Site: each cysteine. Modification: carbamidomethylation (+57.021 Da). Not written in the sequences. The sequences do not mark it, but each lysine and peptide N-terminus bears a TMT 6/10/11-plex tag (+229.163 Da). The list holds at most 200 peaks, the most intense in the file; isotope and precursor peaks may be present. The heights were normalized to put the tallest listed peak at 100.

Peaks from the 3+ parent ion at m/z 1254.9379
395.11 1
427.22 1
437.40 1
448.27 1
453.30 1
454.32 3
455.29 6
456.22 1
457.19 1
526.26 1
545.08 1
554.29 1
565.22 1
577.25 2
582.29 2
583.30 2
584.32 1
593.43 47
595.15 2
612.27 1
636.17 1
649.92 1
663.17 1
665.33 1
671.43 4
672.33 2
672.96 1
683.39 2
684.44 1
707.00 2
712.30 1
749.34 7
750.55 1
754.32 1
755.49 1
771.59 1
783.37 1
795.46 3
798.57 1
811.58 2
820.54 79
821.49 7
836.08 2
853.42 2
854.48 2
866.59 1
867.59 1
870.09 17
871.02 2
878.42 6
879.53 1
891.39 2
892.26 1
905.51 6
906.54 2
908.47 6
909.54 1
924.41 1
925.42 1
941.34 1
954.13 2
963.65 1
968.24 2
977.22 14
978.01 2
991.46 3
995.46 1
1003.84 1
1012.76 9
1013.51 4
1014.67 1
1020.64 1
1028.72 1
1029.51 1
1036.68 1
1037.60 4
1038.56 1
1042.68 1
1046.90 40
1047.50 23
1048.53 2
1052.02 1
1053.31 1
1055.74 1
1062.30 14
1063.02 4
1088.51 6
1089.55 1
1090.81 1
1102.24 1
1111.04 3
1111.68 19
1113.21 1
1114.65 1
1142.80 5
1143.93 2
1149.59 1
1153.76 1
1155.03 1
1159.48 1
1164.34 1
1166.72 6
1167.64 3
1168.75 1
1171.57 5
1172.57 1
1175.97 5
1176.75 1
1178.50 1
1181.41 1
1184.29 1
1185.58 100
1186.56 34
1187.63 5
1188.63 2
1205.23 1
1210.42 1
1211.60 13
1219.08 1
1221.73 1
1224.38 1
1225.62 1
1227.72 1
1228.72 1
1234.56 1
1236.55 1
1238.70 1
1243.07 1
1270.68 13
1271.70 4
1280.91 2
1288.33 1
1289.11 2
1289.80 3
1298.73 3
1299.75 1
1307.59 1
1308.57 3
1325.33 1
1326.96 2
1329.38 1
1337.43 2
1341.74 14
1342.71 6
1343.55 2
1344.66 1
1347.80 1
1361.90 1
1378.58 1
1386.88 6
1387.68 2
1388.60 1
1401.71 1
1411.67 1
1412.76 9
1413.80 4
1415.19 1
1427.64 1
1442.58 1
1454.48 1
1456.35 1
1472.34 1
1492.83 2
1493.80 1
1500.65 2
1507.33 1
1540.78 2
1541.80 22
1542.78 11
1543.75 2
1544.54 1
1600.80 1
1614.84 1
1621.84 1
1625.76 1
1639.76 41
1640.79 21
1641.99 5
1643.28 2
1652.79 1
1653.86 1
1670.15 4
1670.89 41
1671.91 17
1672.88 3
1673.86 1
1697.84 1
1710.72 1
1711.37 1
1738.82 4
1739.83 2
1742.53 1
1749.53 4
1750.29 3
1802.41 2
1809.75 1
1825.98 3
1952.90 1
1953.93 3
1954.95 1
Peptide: LGLGIDEDEVAAEEPN(deam)AAVPDEIPPLEGDEDASR [90%]
PTMs: deamidation on N16
Monoisotopic mass: 3761.7846 Da
Mass error: +1.9 ppm
Explained intensity: 70%
Bonds covered: 18 of 33
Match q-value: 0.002
Organism: Homo sapiens
Neutral mass: 3761.792 Da
Order not fixed by the main ion series: L1-I5, D6-E9, P15-A17, D21-E22, G28-D29, E30-R34
Fragment annotation:
y5	577.25
y11²⁺	593.43
b5	683.39
b5 isotope	684.44
y7	749.34
y15²⁺	820.54
y16²⁺	870.09
y8	878.42
y8 isotope	879.53
y17²⁺	905.51
b17²⁺	977.22
y9	991.46
b18²⁺	1012.76
y20²⁺	1046.90
b19²⁺	1062.30
y10	1088.51
y10 isotope	1089.55
b20²⁺	1111.04
y21²⁺	1111.68
b9	1171.57
b9 isotope	1172.57
y22²⁺	1175.97
y11	1185.58
y11 isotope	1186.56
y23²⁺	1211.60
b10	1270.68
b10 isotope	1271.70
b23²⁺	1289.80
y12	1298.73
y12 isotope	1299.75
b11	1341.74
b11 isotope	1342.71
b25²⁺	1386.88
b12	1412.76
b12 isotope	1413.80
y29²⁺	1540.78
b13	1541.80
y15	1639.76
y15 isotope	1640.79
b14	1670.89
b14 isotope	1671.91
y16	1738.82
y16 isotope	1739.83
b17	1953.93
b17 isotope	1954.95

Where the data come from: Biological source: Homo sapiens. The sample: fraction: 5. The digestion used trypsin. The spectra come from Orbitrap Fusion Lumos, and fragmentation was by CID. Fragments were measured at unit resolution, so match them within 0.5 m/z.